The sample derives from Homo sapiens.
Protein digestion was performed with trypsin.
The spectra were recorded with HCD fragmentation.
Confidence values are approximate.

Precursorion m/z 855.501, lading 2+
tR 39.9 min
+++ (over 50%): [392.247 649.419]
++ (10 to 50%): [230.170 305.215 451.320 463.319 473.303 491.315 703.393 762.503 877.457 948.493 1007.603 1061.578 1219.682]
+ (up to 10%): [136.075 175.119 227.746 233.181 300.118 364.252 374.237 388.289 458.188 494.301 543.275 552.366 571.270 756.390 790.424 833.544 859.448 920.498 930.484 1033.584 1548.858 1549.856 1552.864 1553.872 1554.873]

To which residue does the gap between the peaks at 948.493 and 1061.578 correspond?
The interval measures 113.085 and matches leucine or isoleucine (L/I), residue mass 113.084.

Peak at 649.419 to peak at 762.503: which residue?
A difference of 113.084 is observed; it matches leucine or isoleucine (L/I), residue mass 113.084.

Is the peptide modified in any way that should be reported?
Yep: a TMTpro tag on the N-terminus and a TMTpro tag on K11.

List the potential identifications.
[+304.2071]-SVPDSSALPTK[+304.2071] (very strong, 99%)

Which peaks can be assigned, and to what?
451.32 [y1+], 552.37 [y2+], 649.42 [y3+], 762.50 [y4+], 833.54 [y5+], 1007.60 [y7+], 1219.68 [y9+], 392.25 [b1+], 491.32 [b2+], 703.39 [b4+], 790.42 [b5+], 877.46 [b6+], 948.49 [b7+], 1061.58 [b8+], 473.30 [b2-H2O+], 859.45 [b6-H2O+], 930.48 [b7-H2O+], 364.25 [a1+], 463.32 [a2+], 920.50 [a7+], 1033.58 [a8+], 300.12 [PDS internal], 458.19 [PDSSA internal], 571.27 [PDSSAL internal], 305.22 [whole tag]

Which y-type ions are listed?
y1, y2, y3, y4, y5, y7 and y9.